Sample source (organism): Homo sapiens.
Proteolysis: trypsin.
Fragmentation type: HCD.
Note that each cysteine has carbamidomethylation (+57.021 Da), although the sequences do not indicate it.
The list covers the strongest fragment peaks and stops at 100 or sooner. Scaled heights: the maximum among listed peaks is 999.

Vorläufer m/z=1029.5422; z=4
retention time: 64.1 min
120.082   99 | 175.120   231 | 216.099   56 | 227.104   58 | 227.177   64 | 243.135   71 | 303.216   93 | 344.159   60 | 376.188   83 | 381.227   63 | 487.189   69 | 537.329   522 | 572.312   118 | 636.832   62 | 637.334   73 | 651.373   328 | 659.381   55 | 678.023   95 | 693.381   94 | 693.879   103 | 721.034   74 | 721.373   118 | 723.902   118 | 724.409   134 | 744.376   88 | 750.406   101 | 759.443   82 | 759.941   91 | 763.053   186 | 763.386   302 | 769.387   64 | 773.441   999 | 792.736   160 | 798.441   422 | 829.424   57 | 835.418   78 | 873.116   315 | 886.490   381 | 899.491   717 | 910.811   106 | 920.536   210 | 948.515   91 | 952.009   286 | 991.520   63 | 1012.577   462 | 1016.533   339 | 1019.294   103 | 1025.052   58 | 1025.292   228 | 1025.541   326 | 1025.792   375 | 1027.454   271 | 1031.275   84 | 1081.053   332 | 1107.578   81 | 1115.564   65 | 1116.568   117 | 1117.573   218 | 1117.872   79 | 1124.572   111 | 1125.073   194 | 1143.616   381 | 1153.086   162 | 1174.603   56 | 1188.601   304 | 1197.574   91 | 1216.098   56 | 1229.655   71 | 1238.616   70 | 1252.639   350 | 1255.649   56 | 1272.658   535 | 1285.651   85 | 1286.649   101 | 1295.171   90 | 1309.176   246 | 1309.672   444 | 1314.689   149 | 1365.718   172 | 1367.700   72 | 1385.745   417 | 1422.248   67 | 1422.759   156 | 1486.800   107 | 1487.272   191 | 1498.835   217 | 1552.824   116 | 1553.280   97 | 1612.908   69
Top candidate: GAFPPRGPRPVQSVVPEMEESGAQLLLEMLTFNPHKR
Conf.: 99%
Close rivals: none in contention
Precursor error: +3.7 ppm
Protein: Cyclin-dependent kinase 4 (CDK4, P11802)
Measured neutral mass: 4114.140 Da
Order not fixed by the main ion series: G1-V14, P16-E17, P34-H35
Interpreted peaks: 120.082 -> imm. F, 175.120 -> y1, 216.099 -> internal-QS, 227.104 -> internal-PE, 227.177 -> internal-LL, 243.135 -> internal-LE, 303.216 -> y2, 344.159 -> internal-SGAQ, 487.189 -> internal-PEME, 537.329 -> y4, 572.312 -> y9^2+, 636.832 -> y10^2+, 637.334 -> y10^2+ 13C, 651.373 -> y5, 678.023 -> b19^3+, 693.381 -> y11^2+, 693.879 -> y11^2+ 13C, 721.034 -> b20^3+, 721.373 -> b20^3+ 13C, 723.902 -> b14^2+, 724.409 -> b14^2+ 13C, 763.386 -> b8-NH3, 773.441 -> b15^2+, 792.736 -> b23^3+, 798.441 -> y6, 835.418 -> b24^3+, 873.116 -> b25^3+, 886.490 -> b17^2+, 899.491 -> y7, 910.811 -> b26^3+, 948.515 -> b27^3+, 952.009 -> b18^2+, 991.520 -> b28^3+, 1012.577 -> y8, 1016.533 -> b19^2+, 1025.292 -> parent-NH3^4+, 1025.541 -> parent-NH3^4+ 13C, 1025.792 -> parent-NH3^4+ 13C2, 1081.053 -> b20^2+, 1115.564 -> b21-H2O^2+, 1124.572 -> b21^2+, 1125.073 -> b21^2+ 13C, 1143.616 -> y9, 1153.086 -> b22^2+, 1188.601 -> b23^2+, 1252.639 -> b24^2+, 1272.658 -> y10, 1285.651 -> y22^2+, 1309.176 -> b25^2+, 1309.672 -> b25^2+ 13C, 1365.718 -> b26^2+, 1385.745 -> y11, 1422.248 -> b27^2+, 1422.759 -> b27^2+ 13C, 1498.835 -> y12